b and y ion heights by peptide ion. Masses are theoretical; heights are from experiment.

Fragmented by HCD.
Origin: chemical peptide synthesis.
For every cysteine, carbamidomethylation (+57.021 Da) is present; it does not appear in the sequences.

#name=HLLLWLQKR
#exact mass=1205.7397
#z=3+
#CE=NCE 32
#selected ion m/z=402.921
(175.119,91) y1,
(216.140,5) y3 2+,
(251.150,64) b2,
(272.682,6) y4 2+,
(303.214,25) y2,
(364.234,57) b3,
(365.722,6) y5 2+,
(422.264,6) y6 2+,
(431.272,100) y3,
(477.318,66) b4,
(478.806,4) y7 2+,
(535.348,4) y8 2+,
(544.357,100) y4,
(663.398,14) b5,
(730.436,37) y5,
(843.520,13) y6
END

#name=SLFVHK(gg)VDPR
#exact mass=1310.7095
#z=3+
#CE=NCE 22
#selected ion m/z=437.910
(175.119,1) y1,
(201.123,22) b2,
(272.172,100) y2,
(348.192,3) b3,
(364.706,1) y5 2+,
(387.199,1) y3,
(433.236,5) y6 2+,
(482.770,9) y7 2+,
(486.267,2) y4,
(520.780,18) b8 2+,
(556.304,77) y8 2+,
(612.846,3) y9 2+,
(728.405,2) y5,
(865.464,1) y6
END

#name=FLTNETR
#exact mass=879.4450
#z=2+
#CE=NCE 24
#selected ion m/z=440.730
(175.119,2) y1,
(261.160,21) b2,
(276.167,7) y2,
(310.654,3) y5 2+,
(362.207,2) b3,
(367.196,2) y6 2+,
(405.209,4) y3,
(519.252,13) y4,
(620.300,100) y5,
(733.384,10) y6
END

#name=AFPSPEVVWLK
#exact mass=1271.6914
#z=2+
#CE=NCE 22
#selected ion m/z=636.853
(219.113,7) b2,
(403.198,1) b4,
(435.758,5) y7 2+,
(527.800,100) y9 2+,
(601.334,2) y10 2+,
(870.508,9) y7,
(957.540,2) y8,
(1054.593,16) y9
END

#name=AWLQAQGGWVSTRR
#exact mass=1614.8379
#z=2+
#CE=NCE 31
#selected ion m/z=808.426
(175.119,42) y1,
(258.124,100) b2,
(371.208,27) b3,
(459.749,3) y8 2+,
(499.266,14) b4,
(519.300,6) y4,
(523.778,4) y9 2+,
(559.297,15) y10 2+,
(570.303,13) b5,
(618.368,4) y5,
(623.326,21) y11 2+,
(679.868,43) y12 2+,
(698.362,6) b6,
(755.383,5) b7,
(772.908,15) y13 2+,
(804.448,3) y6,
(812.405,2) b8,
(861.469,3) y7,
(918.490,15) y8,
(1046.549,9) y9,
(1097.553,4) b10,
(1117.586,11) y10,
(1245.645,8) y11,
(1358.729,3) y12,
(1441.734,19) b13
END

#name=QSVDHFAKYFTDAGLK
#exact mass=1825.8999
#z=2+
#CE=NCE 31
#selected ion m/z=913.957
(147.113,6) y1,
(216.098,2) b2,
(260.197,3) y2,
(315.166,1) b3,
(317.218,7) y3,
(388.255,18) y4,
(430.193,2) b4,
(503.282,4) y5,
(567.252,4) b5,
(604.330,5) y6,
(699.364,14) y12 2+,
(714.321,5) b6,
(751.398,6) y7,
(756.878,3) y13 2+,
(784.362,2) b14 2+,
(785.358,5) b7,
(806.412,3) y14 2+,
(840.904,2) b15 2+,
(849.928,2) y15 2+,
(914.462,100) y8,
(1042.557,6) y9,
(1113.594,12) y10,
(1223.584,1) b10,
(1260.662,8) y11,
(1397.721,5) y12,
(1439.659,2) b12,
(1512.748,2) y13
END

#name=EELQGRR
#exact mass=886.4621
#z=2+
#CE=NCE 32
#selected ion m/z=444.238
(175.119,79) y1,
(258.654,8) y4 2+,
(259.092,56) b2,
(315.196,100) y5 2+,
(379.717,76) y6 2+,
(388.242,24) y3,
(516.300,20) y4,
(629.384,8) y5,
(713.358,29) b6
END

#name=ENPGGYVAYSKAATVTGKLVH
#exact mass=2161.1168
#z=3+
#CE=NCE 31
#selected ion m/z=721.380
(156.077,100) y1,
(244.093,41) b2,
(255.145,26) y2,
(327.700,5) y6 2+,
(341.146,2) b3,
(368.229,13) y3,
(377.235,3) y7 2+,
(427.758,4) y8 2+,
(455.188,2) b5,
(463.277,2) y9 2+,
(496.324,3) y4,
(498.795,3) y10 2+,
(553.346,18) y5,
(562.843,7) y11 2+,
(606.359,12) y12 2+,
(618.252,2) b6,
(654.393,33) y6,
(687.891,14) y13 2+,
(717.320,1) b7,
(723.409,36) y14 2+,
(753.462,17) y7,
(772.943,26) y15 2+,
(788.357,1) b8,
(854.509,24) y8,
(882.986,29) y17 2+,
(911.497,25) y18 2+,
(925.547,17) y9,
(960.023,48) y19 2+,
(996.584,18) y10,
(1124.679,4) y11,
(1211.711,7) y12,
(1374.774,4) y13,
(1445.811,3) y14,
(1764.964,1) y17
END

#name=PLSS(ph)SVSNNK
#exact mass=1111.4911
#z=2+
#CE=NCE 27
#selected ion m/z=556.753
(147.113,57) y1,
(211.144,100) b2,
(261.156,27) y2,
(298.176,40) b3,
(375.199,21) y3,
(462.231,65) y4,
(465.174,8) b4,
(561.299,24) y5,
(648.331,44) y6,
(651.275,17) b6,
(815.329,24) y7,
(852.350,8) b8,
(902.362,82) y8,
(966.393,18) b9,
(1015.446,41) y9
END